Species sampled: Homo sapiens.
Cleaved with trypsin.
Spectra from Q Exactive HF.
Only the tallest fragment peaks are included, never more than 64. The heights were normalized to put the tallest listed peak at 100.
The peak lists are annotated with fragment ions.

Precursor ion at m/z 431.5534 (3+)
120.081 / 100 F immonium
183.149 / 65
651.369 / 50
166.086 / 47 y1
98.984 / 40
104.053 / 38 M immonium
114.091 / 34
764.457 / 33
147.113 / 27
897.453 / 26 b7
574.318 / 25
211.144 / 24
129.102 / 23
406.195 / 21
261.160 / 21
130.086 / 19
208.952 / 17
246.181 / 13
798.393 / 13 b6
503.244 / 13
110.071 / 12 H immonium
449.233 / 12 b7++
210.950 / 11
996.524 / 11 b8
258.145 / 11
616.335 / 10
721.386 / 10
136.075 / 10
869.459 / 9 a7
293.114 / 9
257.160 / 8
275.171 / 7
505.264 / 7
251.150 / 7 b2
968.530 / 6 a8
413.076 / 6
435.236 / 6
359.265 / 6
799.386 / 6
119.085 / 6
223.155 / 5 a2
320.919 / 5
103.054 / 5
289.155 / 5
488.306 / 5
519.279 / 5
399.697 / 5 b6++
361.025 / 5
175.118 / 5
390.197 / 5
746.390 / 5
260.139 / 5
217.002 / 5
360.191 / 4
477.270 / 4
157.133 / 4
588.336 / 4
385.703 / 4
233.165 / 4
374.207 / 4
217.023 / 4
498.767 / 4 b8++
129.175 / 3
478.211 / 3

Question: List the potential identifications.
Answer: HIDREFVVMF, 95%

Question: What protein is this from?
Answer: Ceruloplasmin (CP, P00450), residues 212 to 221.

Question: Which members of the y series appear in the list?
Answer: y1.

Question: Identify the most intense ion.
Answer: Identity of m/z 120.081: F immonium - the immonium ion of phenylalanine.